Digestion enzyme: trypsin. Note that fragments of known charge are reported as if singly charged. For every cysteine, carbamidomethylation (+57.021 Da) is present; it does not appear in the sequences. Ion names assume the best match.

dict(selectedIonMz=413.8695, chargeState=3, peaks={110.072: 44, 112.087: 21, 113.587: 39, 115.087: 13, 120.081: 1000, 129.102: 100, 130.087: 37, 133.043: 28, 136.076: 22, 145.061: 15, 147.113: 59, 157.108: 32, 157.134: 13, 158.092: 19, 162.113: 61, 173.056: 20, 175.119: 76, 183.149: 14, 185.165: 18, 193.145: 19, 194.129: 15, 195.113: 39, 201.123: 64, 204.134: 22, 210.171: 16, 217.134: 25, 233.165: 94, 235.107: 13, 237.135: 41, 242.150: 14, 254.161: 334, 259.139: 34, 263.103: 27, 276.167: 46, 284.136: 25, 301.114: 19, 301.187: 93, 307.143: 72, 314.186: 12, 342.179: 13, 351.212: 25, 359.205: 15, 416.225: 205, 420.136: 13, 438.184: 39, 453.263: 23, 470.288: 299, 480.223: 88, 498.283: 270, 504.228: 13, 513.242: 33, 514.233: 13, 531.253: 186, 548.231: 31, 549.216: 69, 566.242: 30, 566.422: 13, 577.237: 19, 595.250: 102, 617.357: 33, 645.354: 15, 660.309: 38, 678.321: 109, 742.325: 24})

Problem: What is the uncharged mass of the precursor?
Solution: Subtract 1.00728 from the m/z and multiply the result by 3: 1238.587 Da.

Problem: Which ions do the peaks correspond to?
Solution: y1 +R at 175.119; y2 +T at 276.167; y4 +GM(ox) at 480.223; y5 +D at 595.250; y6 +F at 742.325; b2 +RP at 254.161; b3 +P at 351.212; b4 +F at 498.283; b5 +F at 645.354; y1-H2O at 157.108; y1-NH3 at 158.092; y2-NH3 at 259.139; y3-CH4SO at 359.205; y4-CH4SO at 416.225; y5-CH4SO at 531.253; y5-H2O at 577.237; y6-CH4SO at 678.321; b2-NH3 at 237.135; a4 at 470.288; a5 at 617.357; DG-CO internal at 145.061; DG internal at 173.056; PP internal at 195.113; FD-CO internal at 235.107; FD internal at 263.103; PPF internal at 342.179; immonium R-NH3 at 112.087; immonium F at 120.081

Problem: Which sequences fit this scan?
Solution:
1. RPPFFDGM(ox)TR (99%)

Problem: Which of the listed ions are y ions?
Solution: y1, y2, y4, y5 and y6.